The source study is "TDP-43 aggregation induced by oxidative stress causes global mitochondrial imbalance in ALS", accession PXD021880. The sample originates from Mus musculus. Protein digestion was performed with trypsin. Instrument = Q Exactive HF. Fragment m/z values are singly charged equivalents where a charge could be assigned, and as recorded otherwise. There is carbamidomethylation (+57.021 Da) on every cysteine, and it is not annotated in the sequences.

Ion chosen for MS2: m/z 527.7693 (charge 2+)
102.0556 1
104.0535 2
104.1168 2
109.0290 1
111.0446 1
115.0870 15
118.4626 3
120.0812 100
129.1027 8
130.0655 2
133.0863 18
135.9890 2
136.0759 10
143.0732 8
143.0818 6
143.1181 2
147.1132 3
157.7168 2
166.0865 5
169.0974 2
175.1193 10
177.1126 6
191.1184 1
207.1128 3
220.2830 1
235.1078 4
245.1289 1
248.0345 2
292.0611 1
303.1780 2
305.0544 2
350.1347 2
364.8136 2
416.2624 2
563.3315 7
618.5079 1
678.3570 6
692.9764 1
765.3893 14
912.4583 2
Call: AAFSDFLQR
Chance of being right: 99%
Could also be: -
Modified residues: none; Theoretical neutral mass: 1053.5243 Da; Precursor error: -0.3 ppm; Backbone bonds with an ion: 7 of 8; Neutral mass: 1053.524 Da; Peptide ends: one end was not made by the enzyme; Order not shown by the fragments: none
Interpreted peaks: a2 115.0870 | immonium F 120.0812 | b2 143.0818 | y1 175.1193 | FS-CO internal 207.1128 | FS internal 235.1078 | y2 303.1780 | FSD internal 350.1347 | y3 416.2624 | y4 563.3315 | y5 678.3570 | y6 765.3893 | y7 912.4583